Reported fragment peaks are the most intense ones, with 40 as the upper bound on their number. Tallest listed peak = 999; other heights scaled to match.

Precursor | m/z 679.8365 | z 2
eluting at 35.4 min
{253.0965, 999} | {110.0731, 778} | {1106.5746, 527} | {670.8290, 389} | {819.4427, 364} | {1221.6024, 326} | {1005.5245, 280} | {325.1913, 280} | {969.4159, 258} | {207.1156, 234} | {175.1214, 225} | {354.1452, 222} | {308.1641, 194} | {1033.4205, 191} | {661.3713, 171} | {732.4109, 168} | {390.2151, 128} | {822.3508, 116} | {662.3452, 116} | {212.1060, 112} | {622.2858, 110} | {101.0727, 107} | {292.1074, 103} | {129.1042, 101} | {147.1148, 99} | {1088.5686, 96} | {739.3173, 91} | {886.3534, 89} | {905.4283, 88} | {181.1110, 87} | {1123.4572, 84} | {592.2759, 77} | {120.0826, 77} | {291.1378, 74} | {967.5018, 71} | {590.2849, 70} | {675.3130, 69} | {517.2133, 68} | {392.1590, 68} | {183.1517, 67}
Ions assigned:
110.0731: imm. H
175.1214: y1
253.0965: b2
354.1452: b3
661.3713: y7
670.8290: parent-H2O++
732.4109: y8
819.4427: y9
1005.5245: y10
1088.5686: y11-H2O
1106.5746: y11
1221.6024: y12
Proposed peptides:
1) HDTWSASSAALGR (0.99)
Chemical formula: C57H87N19O20
Monoisotopic mass: 1357.6375 Da
Precursor error: +15.4 ppm
Share of listed intensity explained: 58%
Cleavages seen: 7 of 12
Measured neutral mass: 1357.658 Da
Residues the ladder does not order: S7-G12

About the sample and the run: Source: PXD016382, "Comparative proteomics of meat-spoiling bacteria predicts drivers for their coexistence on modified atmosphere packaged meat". Sample conditions: material: bacterial cells; medium: meat simulation medium; time: exponential growth phase. The peptides result from digestion with trypsin. The instrument in this experiment was Q Exactive HF-X; ions were fragmented by HCD.